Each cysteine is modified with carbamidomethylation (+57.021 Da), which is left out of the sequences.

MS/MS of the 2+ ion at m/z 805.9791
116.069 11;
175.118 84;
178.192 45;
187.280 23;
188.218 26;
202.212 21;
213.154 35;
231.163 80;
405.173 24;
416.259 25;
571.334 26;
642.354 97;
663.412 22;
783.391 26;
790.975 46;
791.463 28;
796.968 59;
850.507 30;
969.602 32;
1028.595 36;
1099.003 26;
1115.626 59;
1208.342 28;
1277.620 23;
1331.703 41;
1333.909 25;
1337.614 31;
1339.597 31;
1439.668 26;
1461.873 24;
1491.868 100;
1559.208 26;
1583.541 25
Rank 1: (me2+4)-SK(me2+4)SESPK(me2+4)EPEQLR
Probability: 90%
Monoisotopic mass: 1609.9429 Da
Precursor mass error: +0.5 ppm
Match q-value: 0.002
Protein: Heterogeneous nuclear ribonucleoprotein A1 (Hnrnpa1, P49312)
Location: 2-14
Protein's organism: Mus musculus
Annotation:
175.118 → y1
416.259 → y3
642.354 → y5
1028.595 → y8
1115.626 → y9
1331.703 → y11
1491.868 → y12
969.602 → b8
796.968 → precursor-18^2

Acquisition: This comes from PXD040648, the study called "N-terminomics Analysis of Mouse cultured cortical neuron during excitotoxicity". This one is from Mus musculus. The study asks which neuronal proteins are proteolytically processed during glutamate-induced excitotoxicity, using N-terminomics (TAILS) on cultured mouse cortical neurons. Untreated neurons and neurons treated with 100 µM glutamate, with or without 20 µM calpeptin, for 30 or 240 min were differentially dimethyl-labelled and combined 1:1, in three biological replicates. These runs appear to be fractions of a calpeptin plus glutamate, 240 min, replicate 3 mix. RIPA lysates, acetone precipitation, reduction/alkylation, light/heavy formaldehyde dimethylation, 1:1 mixing, trypsin digestion, polyglycerol-aldehyde negative selection of N-terminal peptides (TAILS), SDB-RPS desalting, fractionation, LC-MS/MS on LTQ-Orbitrap. The sample: strain: C57BL/6; material: primary cortical neurons (embryonic, 7 days in vitro); medium: neurobasal medium with B27; extract: N-terminal peptide enrichment (TAILS); fraction: fraction 2. Digested with trypsin. Peptides were fragmented with HCD and the spectra were recorded on LTQ Orbitrap.